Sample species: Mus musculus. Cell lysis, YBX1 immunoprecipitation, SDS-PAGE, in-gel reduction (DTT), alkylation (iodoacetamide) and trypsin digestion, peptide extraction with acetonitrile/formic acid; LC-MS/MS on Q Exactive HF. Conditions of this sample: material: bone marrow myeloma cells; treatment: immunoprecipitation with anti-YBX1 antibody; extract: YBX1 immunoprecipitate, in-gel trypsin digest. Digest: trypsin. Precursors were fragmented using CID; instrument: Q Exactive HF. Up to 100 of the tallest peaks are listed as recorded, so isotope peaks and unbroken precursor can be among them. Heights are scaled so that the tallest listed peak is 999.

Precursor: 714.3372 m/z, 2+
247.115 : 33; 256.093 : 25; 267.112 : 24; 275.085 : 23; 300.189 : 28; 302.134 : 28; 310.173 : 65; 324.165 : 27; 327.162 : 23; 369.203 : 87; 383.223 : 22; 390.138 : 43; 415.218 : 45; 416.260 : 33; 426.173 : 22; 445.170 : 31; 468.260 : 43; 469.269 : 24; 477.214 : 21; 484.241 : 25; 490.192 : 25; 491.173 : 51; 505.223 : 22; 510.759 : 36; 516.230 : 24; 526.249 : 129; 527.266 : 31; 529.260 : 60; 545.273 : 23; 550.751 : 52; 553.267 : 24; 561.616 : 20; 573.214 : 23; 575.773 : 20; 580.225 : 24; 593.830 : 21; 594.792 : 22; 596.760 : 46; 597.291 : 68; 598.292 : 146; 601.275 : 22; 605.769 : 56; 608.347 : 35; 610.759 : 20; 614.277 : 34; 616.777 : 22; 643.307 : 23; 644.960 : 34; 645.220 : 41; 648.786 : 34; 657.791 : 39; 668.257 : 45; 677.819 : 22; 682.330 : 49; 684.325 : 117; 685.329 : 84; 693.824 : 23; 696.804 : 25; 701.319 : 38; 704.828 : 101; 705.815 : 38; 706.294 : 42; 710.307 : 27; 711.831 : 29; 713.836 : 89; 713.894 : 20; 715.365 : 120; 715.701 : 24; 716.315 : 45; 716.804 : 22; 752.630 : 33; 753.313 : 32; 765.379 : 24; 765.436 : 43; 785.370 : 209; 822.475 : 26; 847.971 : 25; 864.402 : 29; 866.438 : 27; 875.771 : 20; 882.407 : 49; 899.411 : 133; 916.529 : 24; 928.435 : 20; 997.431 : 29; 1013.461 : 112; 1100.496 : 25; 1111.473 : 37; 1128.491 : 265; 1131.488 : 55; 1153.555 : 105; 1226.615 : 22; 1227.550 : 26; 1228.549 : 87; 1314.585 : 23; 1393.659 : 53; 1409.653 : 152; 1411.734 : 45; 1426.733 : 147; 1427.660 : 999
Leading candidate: LSVDNNTSATDYK
Conf.: high
Other candidates: none found
PTMs: none; Theoretical neutral mass: 1426.6576 Da; Precursor mass error: +1.6 ppm; Cleavages seen: 10 of 12; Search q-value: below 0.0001; From protein: Supervillin (Svil, Q8K4L3); Protein positions: 856-868; Neutral mass: 1426.660 Da; Residues whose order the peaks leave open: T10-D11, Y12-K13
What each peak is: 300.189 [b3]; 302.134 [internal SVD]; 310.173 [y2]; 415.218 [b4]; 445.170 [internal DNNT]; 526.249 [y4]; 529.260 [b5]; 597.291 [y5]; 605.769 [y11-NH3++]; 614.277 [y11++]; 643.307 [b6]; 648.786 [y12-H2O++]; 657.791 [y12++]; 684.325 [y6]; 685.329 [y6 isotope]; 705.815 [p-NH3++]; 785.370 [y7]; 899.411 [y8]; 1013.461 [y9]; 1100.496 [b11-H2O]; 1111.473 [y10-NH3]; 1128.491 [y10]; 1227.550 [y11]; 1314.585 [y12]; 1427.660 [p]